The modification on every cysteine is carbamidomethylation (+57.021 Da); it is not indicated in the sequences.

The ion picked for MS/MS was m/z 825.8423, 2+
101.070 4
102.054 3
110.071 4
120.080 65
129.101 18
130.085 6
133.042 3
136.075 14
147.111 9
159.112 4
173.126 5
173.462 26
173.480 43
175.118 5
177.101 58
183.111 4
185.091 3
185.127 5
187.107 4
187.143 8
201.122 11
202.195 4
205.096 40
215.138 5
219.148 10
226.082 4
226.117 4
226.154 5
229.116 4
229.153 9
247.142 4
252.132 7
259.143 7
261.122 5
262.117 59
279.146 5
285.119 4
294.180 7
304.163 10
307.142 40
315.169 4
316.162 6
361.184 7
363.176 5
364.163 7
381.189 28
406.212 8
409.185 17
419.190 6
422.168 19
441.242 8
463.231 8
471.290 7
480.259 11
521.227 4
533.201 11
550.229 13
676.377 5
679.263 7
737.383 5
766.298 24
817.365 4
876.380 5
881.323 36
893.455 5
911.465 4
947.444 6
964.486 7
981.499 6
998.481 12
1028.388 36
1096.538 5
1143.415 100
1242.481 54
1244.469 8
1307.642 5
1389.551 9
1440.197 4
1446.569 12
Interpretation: GFGFVDFDSEQDCK
Posterior probability: 0.99
Not ruled out: -
Modified residues: only the fixed ones | Monoisotopic mass: 1649.6668 Da | Mass error: +2.0 ppm | Share of listed intensity explained: 66% | Bond coverage: 12 of 13 | Observed mass: 1649.670 Da | Residues the ladder does not order: G1-F2
Peak identities:
147.111 → y(1) +K
307.142 → y(2) +C
422.168 → y(3) +D
550.229 → y(4) +Q
679.263 → y(5) +E
766.298 → y(6) +S
881.323 → y(7) +D
1028.388 → y(8) +F
1143.415 → y(9) +D
1242.481 → y(10) +V
1389.551 → y(11) +F
1446.569 → y(12) +G
205.096 → b(2) +GF
262.117 → b(3) +G
409.185 → b(4) +F
129.101 → y(1)-H2O
130.085 → y(1)-NH3
533.201 → y(4)-NH3
177.101 → a(2)
381.189 → a(4)
219.148 → FV-CO internal
247.142 → FV internal
304.163 → GFV internal
419.190 → GFVD internal
101.070 → immonium Q
102.054 → immonium E
120.080 → immonium F
133.042 → immonium C(cam)

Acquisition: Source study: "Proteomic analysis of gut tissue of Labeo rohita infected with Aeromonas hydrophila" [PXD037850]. Origin (species): Labeo rohita. The sample: material: intestine tissue; treatment: vehicle (PBS injection); time: 48 hours post infection. Digestion: trypsin. The fragmentation method was HCD, and the measurements were made on Orbitrap Fusion.